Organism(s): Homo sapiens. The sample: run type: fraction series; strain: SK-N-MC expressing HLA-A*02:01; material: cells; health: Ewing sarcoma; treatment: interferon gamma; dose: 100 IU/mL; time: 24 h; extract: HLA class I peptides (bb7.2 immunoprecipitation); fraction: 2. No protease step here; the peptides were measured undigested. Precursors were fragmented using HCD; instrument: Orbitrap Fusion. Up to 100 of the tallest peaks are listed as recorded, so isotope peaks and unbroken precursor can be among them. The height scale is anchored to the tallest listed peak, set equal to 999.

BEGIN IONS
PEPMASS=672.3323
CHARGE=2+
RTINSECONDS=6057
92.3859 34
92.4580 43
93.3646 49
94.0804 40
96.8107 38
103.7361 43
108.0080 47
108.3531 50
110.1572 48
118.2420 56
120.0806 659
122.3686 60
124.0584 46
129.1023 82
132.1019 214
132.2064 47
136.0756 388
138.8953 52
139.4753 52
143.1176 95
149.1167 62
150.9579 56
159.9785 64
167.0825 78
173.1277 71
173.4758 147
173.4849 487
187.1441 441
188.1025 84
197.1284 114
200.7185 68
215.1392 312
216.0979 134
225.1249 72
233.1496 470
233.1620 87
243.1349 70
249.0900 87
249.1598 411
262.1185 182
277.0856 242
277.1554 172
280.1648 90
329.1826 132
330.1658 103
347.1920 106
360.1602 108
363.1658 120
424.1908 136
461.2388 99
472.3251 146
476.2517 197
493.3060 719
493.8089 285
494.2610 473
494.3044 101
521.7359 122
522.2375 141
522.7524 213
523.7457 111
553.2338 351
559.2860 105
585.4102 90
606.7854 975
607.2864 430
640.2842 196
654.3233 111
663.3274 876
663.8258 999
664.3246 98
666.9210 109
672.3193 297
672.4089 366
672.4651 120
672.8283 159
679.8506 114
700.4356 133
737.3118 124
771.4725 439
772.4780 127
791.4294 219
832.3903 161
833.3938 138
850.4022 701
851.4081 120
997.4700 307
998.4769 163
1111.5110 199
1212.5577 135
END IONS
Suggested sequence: YIM[+15.9949]EPSIFNTL, probability 0.99
Bond coverage: 8 of 10; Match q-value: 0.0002; Order not fixed by the main ion series: Y1-I2, P5-S6
Annotated peaks:
132.10: y1+
233.15: y2+
347.19: y3+
494.26: y4+
791.43: y7+
277.16: b2+
424.19: b3+
553.23: b4+
737.31: b6+
850.40: b7+
997.47: b8+
1111.51: b9+
1212.56: b10+
215.14: y2-H2O+
329.18: y3-H2O+
330.17: y3-NH3+
476.25: y4-H2O+
832.39: b7-H2O+
249.16: a2+
663.33: parent-H2O++
188.10: int(NT-CO)
216.10: int(NT)
249.09: int(M[+15.9949]E-CO)
262.12: int(FN)
277.09: int(M[+15.9949]E)
363.17: int(FNT)
559.29: int(PSIFN)
120.08: imm(F)
136.08: imm(Y)
663.83: parent-H2O++ isotope
664.32: parent-H2O++ 2nd isotope
833.39: b7-H2O+ isotope
851.41: b7+ isotope
998.48: b8+ isotope